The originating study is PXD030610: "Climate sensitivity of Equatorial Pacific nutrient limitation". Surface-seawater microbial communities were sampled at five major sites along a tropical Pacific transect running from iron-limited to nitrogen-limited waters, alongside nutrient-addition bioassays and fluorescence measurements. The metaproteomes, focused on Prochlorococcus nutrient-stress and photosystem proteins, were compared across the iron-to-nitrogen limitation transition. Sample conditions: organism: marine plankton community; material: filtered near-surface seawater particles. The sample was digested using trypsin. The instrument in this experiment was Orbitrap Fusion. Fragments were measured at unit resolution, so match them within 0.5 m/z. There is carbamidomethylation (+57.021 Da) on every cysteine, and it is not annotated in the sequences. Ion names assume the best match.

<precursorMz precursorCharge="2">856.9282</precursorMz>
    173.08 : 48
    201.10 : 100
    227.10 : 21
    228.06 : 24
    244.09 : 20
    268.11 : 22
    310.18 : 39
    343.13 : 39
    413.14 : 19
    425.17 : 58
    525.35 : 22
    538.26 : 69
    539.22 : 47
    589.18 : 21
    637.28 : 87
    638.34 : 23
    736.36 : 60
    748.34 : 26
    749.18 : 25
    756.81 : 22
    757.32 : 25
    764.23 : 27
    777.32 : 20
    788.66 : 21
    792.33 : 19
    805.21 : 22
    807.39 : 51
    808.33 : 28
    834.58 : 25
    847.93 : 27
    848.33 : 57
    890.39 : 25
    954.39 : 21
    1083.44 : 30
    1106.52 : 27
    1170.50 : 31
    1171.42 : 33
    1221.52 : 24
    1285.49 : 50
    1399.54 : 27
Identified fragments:
* 310.18 = y2
* 425.17 = y3
* 538.26 = y4
* 637.28 = y5
* 736.36 = y6
* 807.39 = y7
* 954.39 = y8
* 1083.44 = y9
* 1170.50 = y10
* 1285.49 = y11
* 1399.54 = y12
* 757.32 = y13++
* 201.10 = b2
* 525.35 = b5-H2O
* 173.08 = a2
* 848.33 = precursor-H2O++
* 638.34 = y5 isotope
* 808.33 = y7 isotope
Proposed peptide: SLLNDSEM(ox)AVVLDYK 99%
Chemical formula: C74H121N17O27S | Monoisotopic mass: 1711.8339 Da | Bonds covered: 12 of 14 | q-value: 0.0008 | Measured neutral mass: 1711.842 Da | Residues whose order the peaks leave open: S1-L2, Y14-K15